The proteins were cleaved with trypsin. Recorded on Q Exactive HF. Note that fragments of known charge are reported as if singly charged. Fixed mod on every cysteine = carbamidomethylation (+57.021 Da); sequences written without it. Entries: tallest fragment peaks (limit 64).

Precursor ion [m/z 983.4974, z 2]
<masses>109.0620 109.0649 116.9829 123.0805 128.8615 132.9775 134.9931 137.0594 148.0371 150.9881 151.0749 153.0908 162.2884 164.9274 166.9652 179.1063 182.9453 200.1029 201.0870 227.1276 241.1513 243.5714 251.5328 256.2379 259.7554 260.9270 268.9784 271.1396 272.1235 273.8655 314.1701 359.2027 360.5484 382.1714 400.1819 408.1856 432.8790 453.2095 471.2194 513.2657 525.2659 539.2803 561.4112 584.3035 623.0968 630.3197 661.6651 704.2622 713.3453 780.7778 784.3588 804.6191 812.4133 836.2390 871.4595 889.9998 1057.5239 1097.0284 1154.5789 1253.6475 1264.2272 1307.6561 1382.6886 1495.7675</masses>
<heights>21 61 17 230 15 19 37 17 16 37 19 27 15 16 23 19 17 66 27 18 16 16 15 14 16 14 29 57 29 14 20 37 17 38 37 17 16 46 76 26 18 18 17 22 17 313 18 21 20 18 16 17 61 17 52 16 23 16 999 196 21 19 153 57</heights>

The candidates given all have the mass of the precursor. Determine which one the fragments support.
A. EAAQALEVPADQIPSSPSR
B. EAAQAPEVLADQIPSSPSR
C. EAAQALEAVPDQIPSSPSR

A. Matches among the b and y ions: 15 for A, 9 for B and 12 for C.

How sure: 99%
Assignments: internal AQ at 200.1029; b2 at 201.0870; internal AAQ at 271.1396; b3 at 272.1235; internal ALE at 314.1701; y3 at 359.2027; b4-18 at 382.1714; b4 at 400.1819; b5-18 at 453.2095; b5 at 471.2194; internal PADQI at 525.2659; b6 at 584.3035; y6 at 630.3197; b7 at 713.3453; b8 at 812.4133; y8 at 871.4595; y10 at 1057.5239; y11 at 1154.5789; y12 at 1253.6475; y13 at 1382.6886; y14 at 1495.7675